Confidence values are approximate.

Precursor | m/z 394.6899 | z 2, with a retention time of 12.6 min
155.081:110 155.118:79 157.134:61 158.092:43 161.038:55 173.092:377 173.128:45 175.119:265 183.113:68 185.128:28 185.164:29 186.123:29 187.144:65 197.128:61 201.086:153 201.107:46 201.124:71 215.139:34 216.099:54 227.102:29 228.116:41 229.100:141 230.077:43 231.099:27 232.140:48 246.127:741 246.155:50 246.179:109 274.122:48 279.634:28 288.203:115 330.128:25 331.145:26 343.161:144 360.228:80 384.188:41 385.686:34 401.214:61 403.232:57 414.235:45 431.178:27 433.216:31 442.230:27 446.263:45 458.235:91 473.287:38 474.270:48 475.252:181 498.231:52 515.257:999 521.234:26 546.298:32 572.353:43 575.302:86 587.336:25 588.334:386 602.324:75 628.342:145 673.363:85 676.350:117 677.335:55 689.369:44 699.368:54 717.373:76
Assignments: 515.257 = y5, 246.127 = a2, 175.119 = y1, 628.342 = y6, 458.235 = y4, 401.214 = y3, 498.231 = y5-NH3, 274.122 = b2, 158.092 = y1-NH3, 384.188 = y3-NH3, 385.686 = precursor-H2O++, 331.145 = b3
Candidate: C(+57.02)LGGPER - 99%
Formula: C31H53N11O11S
Theoretical neutral mass: 787.3647 Da
Precursor mass error: +0.7 ppm
Matched intensity: 40%
Backbone bonds with an ion: 5 of 6
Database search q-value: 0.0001
Measured neutral mass: 787.365 Da

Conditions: The sample was obtained from Nicotiana benthamiana. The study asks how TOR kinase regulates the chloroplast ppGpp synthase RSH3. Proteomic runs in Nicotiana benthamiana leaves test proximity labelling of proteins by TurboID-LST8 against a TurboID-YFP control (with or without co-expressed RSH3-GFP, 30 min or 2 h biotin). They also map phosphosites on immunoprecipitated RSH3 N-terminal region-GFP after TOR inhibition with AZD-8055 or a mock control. Agroinfiltrated leaves; biotin-labelled proteins enriched on streptavidin beads, or GFP-fusions immunoprecipitated with anti-GFP nanobody beads; on-bead or S-trap trypsin digestion; C18 nanoLC, Q Exactive Plus positive mode, top-10 DDA. The sample: material: leaf; treatment: biotin labelling; time: 2 h; extract: streptavidin enrichment of biotinylated proteins. Protease for the digest: trypsin. The technique used to fragment the peptides was HCD.